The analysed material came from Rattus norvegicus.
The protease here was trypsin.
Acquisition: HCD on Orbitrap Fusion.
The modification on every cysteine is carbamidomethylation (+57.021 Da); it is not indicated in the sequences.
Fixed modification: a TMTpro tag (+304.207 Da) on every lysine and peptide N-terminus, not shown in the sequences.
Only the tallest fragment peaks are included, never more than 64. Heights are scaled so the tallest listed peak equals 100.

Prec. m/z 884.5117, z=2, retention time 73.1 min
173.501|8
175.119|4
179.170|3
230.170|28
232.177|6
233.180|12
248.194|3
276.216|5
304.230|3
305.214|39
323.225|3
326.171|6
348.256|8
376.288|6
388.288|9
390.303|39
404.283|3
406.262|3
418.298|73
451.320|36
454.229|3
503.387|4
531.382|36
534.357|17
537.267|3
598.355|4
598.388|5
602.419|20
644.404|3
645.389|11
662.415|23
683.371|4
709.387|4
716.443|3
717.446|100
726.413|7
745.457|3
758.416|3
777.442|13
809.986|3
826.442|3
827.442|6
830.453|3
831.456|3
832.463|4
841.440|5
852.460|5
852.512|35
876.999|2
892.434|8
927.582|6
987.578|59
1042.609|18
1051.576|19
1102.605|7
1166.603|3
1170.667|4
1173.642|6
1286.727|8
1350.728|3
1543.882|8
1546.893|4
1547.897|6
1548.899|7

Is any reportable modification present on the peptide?
Yes, list oxidation on M9.

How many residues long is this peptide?
10 residues.

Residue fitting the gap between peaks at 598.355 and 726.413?
A residue mass of 128.059, that of glutamine (Q), matches the observed gap of 128.058.

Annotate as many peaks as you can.
y1 = 451.32; y2 = 598.36; y3 = 726.41; y4 = 841.44; y6 = 1051.58; y7 = 1166.60; y9 = 1350.73; b1 = 418.30; b2 = 531.38; b3 = 602.42; b4 = 717.45; b6 = 927.58; b7 = 1042.61; b8 = 1170.67; y2-CH4SO = 534.36; y3-CH4SO = 662.42; y3-NH3 = 709.39; y4-CH4SO = 777.44; y6-CH4SO = 987.58; y7-CH4SO = 1102.61; y8-CH4SO = 1173.64; y9-CH4SO = 1286.73; a1 = 390.30; a2 = 503.39; precursor-CH4SO(2+) = 852.51; int(DPL) = 326.17; int(PLDQ) = 454.23; tag ion = 305.21

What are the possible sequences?
1. ILADPLDQM[Oxidation]K (confident)

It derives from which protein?
Reticulon-1 (Rtn1, Q64548), residues 179 to 188.

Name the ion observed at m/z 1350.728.
What appears at m/z 1350.728 is y9, namely the last 9 residues (LADPLDQMK), charge 1+.